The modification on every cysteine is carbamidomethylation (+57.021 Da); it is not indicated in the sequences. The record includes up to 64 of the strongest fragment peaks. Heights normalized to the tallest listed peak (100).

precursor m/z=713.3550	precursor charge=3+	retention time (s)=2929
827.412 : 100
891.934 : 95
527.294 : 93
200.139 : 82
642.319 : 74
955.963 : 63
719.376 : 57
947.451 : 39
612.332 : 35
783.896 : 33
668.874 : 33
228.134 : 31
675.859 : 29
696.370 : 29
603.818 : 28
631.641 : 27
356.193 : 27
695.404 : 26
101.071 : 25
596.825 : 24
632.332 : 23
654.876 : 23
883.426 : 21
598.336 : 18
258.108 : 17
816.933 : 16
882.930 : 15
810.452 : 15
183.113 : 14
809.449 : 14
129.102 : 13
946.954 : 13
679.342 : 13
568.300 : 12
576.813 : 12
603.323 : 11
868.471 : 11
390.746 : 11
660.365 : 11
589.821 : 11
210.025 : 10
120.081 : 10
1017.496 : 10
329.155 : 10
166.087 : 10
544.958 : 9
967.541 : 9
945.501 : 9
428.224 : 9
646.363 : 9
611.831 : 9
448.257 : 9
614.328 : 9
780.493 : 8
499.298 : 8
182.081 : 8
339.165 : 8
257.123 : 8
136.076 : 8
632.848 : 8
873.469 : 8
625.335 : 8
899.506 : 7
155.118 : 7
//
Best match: NLQESESSAPAEDRAPRAPL, probability 0.99
Precursor mass error: +1.5 ppm
Bond coverage: 9 of 19
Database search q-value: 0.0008
Source protein: PHD and RING finger domain-containing protein 1 (PHRF1, Q9P1Y6)
Species: Homo sapiens
Precursor neutral mass: 2137.043 Da
Order not fixed by the main ion series: N1-L2, S8-A9, P10-E12, R14-L20
Ion assignments:
ion	m/z
immonium Q	101.07
a2	200.14
b2	228.13
int. QE	258.11
b3-NH3	339.17
b3	356.19
y7 2+	390.75
y8 2+	448.26
y11 2+	596.83
y13 2+	675.86
y14 2+	719.38
y15 2+	783.90
y16 2+	827.41
y17-H2O 2+	882.93
y17-NH3 2+	883.43
y17 2+	891.93
y18-NH3 2+	947.45
y18 2+	955.96

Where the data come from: The specimen is from Homo sapiens. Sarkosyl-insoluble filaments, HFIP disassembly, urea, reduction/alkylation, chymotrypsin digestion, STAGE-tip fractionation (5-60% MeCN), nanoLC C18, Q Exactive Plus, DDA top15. Recorded for this sample: material: prefrontal cortex, sarkosyl-insoluble filament extract; clinical group: FTLD-TDP type C; extract: sarkosyl-insoluble, chymotrypsin digest; fraction: 1. The peptides come from proteins digested with chymotrypsin. Fragment spectra were generated by HCD and measured on Q Exactive Plus.